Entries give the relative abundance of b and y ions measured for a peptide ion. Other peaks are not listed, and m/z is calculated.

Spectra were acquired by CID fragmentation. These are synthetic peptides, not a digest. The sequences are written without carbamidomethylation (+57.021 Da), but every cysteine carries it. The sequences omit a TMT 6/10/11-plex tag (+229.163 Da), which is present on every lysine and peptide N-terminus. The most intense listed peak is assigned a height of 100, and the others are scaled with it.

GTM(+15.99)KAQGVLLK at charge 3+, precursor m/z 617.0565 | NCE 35
287.19: 3% = b1, 301.73: 3% = y3++,
376.28: 56% = y1, 388.24: 7% = b2,
443.80: 3% = y6++, 446.77: 8% = b4++,
479.32: 3% = y7++, 482.29: 23% = b5++,
489.36: 54% = y2, 535.27: 5% = b3,
546.32: 62% = b6++, 574.83: 28% = b7++,
602.44: 100% = y3, 624.36: 52% = b8++,
657.95: 15% = y8++, 680.90: 67% = b9++,
701.51: 20% = y4, 731.47: 10% = y9++,
737.45: 48% = b10++, 758.53: 48% = y5,
781.99: 7% = y10++, 886.59: 13% = y6,
957.63: 10% = y7, 963.57: 2% = b5

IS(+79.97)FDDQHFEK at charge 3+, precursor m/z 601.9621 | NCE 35
188.64: 1% = y1++, 326.70: 1% = y3++,
343.25: 9% = b1, 376.28: 61% = y1,
395.23: 40% = y4++, 459.26: 49% = y5++,
505.32: 71% = y2, 510.25: 6% = b2,
516.77: 32% = y6++, 574.28: 77% = y7++,
576.75: 35% = b7++, 647.82: 24% = y8++,
650.28: 24% = b8++, 652.39: 100% = y3,
657.32: 4% = b3, 714.81: 9% = b9++,
731.32: 7% = y9++, 772.35: 21% = b4,
789.45: 74% = y4, 887.37: 44% = b5,
917.50: 18% = y5, 1015.43: 16% = b6

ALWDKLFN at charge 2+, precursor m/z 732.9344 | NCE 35
301.21: 17% = b1, 375.74: 1% = y4++,
414.29: 17% = b2, 536.83: 25% = b5++,
582.83: 2% = y7++, 593.37: 58% = b6++,
600.37: 14% = b3, 666.91: 94% = b7++,
715.40: 100% = b4, 750.47: 41% = y4,
865.50: 9% = y5, 1051.58: 15% = y6,
1072.66: 2% = b5, 1164.66: 10% = y7,
1185.74: 1% = b6

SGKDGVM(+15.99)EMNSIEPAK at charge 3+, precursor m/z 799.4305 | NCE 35
376.28: 24% = y1, 423.76: 56% = b4++,
447.31: 8% = y2, 544.37: 96% = y3,
575.32: 8% = b7++, 639.84: 16% = b8++,
673.41: 52% = y4, 705.36: 24% = b9++,
731.48: 4% = b3, 747.38: 8% = y11++,
762.38: 36% = b10++, 775.89: 8% = y12++,
786.49: 24% = y5, 805.90: 12% = b11++,
846.51: 20% = b4, 862.44: 28% = b12++,
873.52: 20% = y6, 903.53: 8% = b5,
926.96: 100% = b13++, 987.57: 20% = y7,
1002.60: 8% = b6, 1011.01: 8% = b15++,
1012.03: 8% = y14++, 1118.61: 12% = y8,
1550.78: 8% = y12

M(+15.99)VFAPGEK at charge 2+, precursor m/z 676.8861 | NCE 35
330.20: 1% = y4++, 376.28: 27% = y1,
377.21: 23% = b1, 476.27: 15% = b2,
488.79: 5% = y7++, 505.32: 11% = y2,
562.34: 7% = y3, 623.34: 24% = b3,
659.39: 100% = y4, 694.38: 37% = b4,
730.43: 31% = y5, 848.45: 2% = b6,
877.50: 39% = y6, 976.57: 30% = y7,
977.50: 23% = b7

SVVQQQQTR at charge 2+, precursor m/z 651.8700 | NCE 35
276.17: 6% = y2, 317.20: 49% = b1,
404.23: 15% = y3, 416.27: 51% = b2,
444.24: 4% = y7++, 515.34: 100% = b3,
532.28: 36% = y4, 660.34: 29% = y5,
771.46: 57% = b5, 788.40: 69% = y6,
887.47: 75% = y7, 899.51: 55% = b6,
986.54: 48% = y8, 1027.57: 20% = b7,
1128.62: 37% = b8

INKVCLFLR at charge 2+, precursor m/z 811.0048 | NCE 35
288.20: 5% = y2, 343.25: 15% = b1,
435.27: 10% = y3, 457.30: 13% = b2,
537.33: 22% = b5++, 548.36: 15% = y4,
582.86: 16% = y7++, 593.87: 32% = b6++,
639.88: 21% = y8++, 667.41: 100% = b7++,
708.39: 30% = y5, 723.95: 92% = b8++,
807.45: 3% = y6, 814.56: 12% = b3,
913.62: 20% = b4, 1073.65: 8% = b5,
1164.71: 11% = y7, 1186.74: 14% = b6,
1278.76: 47% = y8, 1333.81: 28% = b7,
1446.89: 57% = b8

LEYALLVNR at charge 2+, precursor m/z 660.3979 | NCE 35
289.16: 4% = y2, 343.25: 31% = b1,
388.23: 9% = y3, 472.30: 67% = b2,
489.27: 1% = y8++, 501.31: 14% = y4,
614.40: 16% = y5, 635.36: 27% = b3,
685.44: 27% = y6, 706.40: 53% = b4,
819.48: 100% = b5, 848.50: 83% = y7,
932.57: 92% = b6, 977.54: 73% = y8,
1031.63: 47% = b7, 1145.68: 28% = b8

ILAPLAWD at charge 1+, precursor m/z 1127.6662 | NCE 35
343.25: 7% = b1, 456.34: 38% = b2,
527.38: 90% = b3, 601.30: 21% = y5,
624.43: 2% = b4, 672.34: 6% = y6,
737.51: 37% = b5, 785.42: 5% = y7,
808.55: 100% = b6, 994.63: 74% = b7

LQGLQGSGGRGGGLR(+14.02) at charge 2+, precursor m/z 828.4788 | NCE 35
302.22: 1% = y2, 343.25: 15% = b1,
359.24: 2% = y3, 416.26: 3% = y4,
444.24: 1% = y10++, 471.31: 19% = b2,
473.28: 15% = y5, 528.33: 12% = b3,
564.82: 1% = y12++, 592.34: 6% = b10++,
593.33: 7% = y13++, 620.85: 4% = b11++,
629.38: 1% = y6, 641.42: 18% = b4,
649.36: 4% = b12++, 657.36: 11% = y14++,
677.87: 9% = b13++, 686.41: 4% = y7,
734.42: 32% = b14++, 743.43: 100% = y8,
769.48: 25% = b5, 887.48: 5% = y10,
913.53: 6% = b7, 970.55: 4% = b8,
1015.54: 7% = y11, 1027.57: 3% = b9,
1128.62: 2% = y12, 1183.67: 14% = b10,
1185.64: 11% = y13, 1240.70: 9% = b11,
1297.72: 5% = b12, 1313.70: 4% = y14,
1354.74: 4% = b13, 1467.82: 18% = b14

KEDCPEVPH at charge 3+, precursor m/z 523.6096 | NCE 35
156.08: 2% = y1, 253.13: 10% = y2,
416.25: 14% = b3++, 496.27: 9% = b4++,
609.32: 52% = b6++, 658.85: 100% = b7++,
707.38: 3% = b8++, 716.47: 3% = b2,
738.32: 2% = y6, 831.50: 2% = b3

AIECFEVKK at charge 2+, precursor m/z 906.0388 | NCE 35
301.21: 35% = b1, 376.28: 81% = y1,
414.29: 38% = b2, 481.33: 3% = y4++,
543.33: 73% = b3, 554.86: 14% = y5++,
634.88: 35% = y6++, 699.40: 14% = y7++,
703.36: 51% = b4, 718.40: 68% = b8++,
733.53: 76% = y2, 755.94: 51% = y8++,
832.60: 100% = y3, 850.43: 95% = b5,
961.64: 46% = y4, 979.48: 92% = b6,
1078.54: 41% = b7, 1108.71: 43% = y5,
1268.74: 54% = y6, 1397.79: 49% = y7,
1435.80: 43% = b8, 1510.87: 41% = y8

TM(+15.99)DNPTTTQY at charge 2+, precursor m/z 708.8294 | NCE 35
310.14: 16% = y2, 331.22: 5% = b1,
411.19: 32% = y3, 478.25: 1% = b2,
512.24: 13% = y4, 593.28: 8% = b3,
804.38: 2% = b5, 824.38: 2% = y7,
905.42: 36% = b6, 1006.47: 100% = b7,
1107.52: 44% = b8

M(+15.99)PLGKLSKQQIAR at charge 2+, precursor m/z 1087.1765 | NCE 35
359.24: 26% = y3, 377.21: 20% = b1,
474.26: 2% = b2, 486.81: 4% = y6++,
487.30: 11% = y4, 530.33: 3% = y7++,
557.86: 25% = b6++, 586.87: 11% = y8++,
587.34: 8% = b3, 601.37: 5% = b7++,
615.36: 1% = y5, 644.36: 12% = b4,
765.50: 23% = y9++, 780.00: 2% = b8++,
794.01: 4% = y10++, 844.03: 9% = b9++,
850.55: 24% = y11++, 899.08: 41% = y12++,
908.06: 100% = b10++, 964.60: 4% = b11++,
972.62: 10% = y6, 1000.12: 36% = b12++,
1001.62: 47% = b5, 1059.65: 4% = y7,
1114.71: 2% = b6, 1172.73: 75% = y8,
1529.99: 23% = y9, 1559.00: 3% = b8,
1700.09: 16% = y11, 1797.15: 59% = y12,
1815.11: 21% = b10, 1999.23: 12% = b12